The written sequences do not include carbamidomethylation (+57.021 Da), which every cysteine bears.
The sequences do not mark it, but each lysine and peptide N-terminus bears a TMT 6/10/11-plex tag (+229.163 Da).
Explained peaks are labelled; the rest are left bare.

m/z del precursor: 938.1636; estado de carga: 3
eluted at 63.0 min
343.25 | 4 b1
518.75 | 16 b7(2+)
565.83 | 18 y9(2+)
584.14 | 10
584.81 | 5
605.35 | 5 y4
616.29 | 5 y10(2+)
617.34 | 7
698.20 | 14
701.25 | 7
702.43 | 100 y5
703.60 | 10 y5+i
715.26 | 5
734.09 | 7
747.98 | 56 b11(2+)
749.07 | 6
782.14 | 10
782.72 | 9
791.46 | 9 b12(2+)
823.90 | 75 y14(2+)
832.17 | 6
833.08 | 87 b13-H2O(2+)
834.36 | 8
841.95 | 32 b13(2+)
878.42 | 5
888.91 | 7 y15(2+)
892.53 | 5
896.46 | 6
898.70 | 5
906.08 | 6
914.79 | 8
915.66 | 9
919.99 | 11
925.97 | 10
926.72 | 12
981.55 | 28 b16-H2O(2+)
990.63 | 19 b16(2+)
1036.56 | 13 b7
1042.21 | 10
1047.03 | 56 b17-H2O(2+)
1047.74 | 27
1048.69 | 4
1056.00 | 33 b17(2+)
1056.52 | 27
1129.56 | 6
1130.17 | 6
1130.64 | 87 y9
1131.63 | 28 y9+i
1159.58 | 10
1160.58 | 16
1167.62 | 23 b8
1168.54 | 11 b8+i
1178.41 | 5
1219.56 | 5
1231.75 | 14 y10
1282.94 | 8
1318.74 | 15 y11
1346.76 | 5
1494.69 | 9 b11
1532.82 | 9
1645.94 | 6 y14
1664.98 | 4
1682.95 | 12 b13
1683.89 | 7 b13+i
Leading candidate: LHEEVAQMPMVSTPVTMPSAAK
Estimated probability: 99%
Mods: only the fixed ones; Calculated monoisotopic mass: 2811.4739 Da; Intensity explained: 72%; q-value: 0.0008; From protein: Pro-Pol-dUTPase polyprotein (pro-pol-dUTPase, V9H0W7); Position in protein: 574-595; Precursor neutral mass: 2811.469 Da; Stretches of unproven order: H2-Q7, P9-V11, P14-T16, S19-K22

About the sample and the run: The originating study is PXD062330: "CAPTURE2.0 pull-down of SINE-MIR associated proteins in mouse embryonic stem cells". Sample: Mus musculus. Sample details: strain: embryonic stem cells; material: cells; extract: CAPTURE2.0 biotin pull-down (biotinylated dCas9 with MIR-targeting sgRNAs). The enzyme used for digestion was trypsin. Instrument used: Orbitrap Eclipse. Fragmentation used: CID. Fragment m/z values are accurate only to about 0.5.